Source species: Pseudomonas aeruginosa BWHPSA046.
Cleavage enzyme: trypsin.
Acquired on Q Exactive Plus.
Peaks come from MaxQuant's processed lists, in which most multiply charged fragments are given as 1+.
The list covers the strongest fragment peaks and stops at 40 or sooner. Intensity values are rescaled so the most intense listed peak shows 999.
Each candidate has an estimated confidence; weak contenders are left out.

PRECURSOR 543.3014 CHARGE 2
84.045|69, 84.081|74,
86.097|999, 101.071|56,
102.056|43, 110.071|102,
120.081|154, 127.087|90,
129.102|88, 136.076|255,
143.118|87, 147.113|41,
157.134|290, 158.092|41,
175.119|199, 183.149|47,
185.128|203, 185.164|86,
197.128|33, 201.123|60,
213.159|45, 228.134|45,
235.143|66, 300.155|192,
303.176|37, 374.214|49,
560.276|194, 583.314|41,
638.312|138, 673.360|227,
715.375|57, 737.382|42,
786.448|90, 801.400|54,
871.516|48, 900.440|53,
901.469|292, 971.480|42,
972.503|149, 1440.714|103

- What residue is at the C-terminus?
  Arginine [R].

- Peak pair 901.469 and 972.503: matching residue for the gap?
  gap=71.034; residue=alanine (A); residue mass=71.037

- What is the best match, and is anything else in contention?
  LADLLE(cam)AQR
Match confidence: 90%
Alternatives: none in contention

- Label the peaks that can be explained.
  immonium Q-NH3 84.045, immonium L/I 86.097, immonium Q 101.071, a2 157.134, y1-NH3 158.092, y1 175.119, b2 185.128, b3 300.155, y2 303.176, y3 374.214, y4 560.276, y5 673.360, y6 786.448, y7 901.469, y8 972.503

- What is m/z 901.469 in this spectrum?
  m/z 901.469 is due to y7, that is, the last 7 residues (DLLEAQR), charge 1+.

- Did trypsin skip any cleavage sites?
  Zero.

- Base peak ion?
  Ion: immonium L/I. m/z: 86.097. Corresponds to the immonium ion of leucine or isoleucine.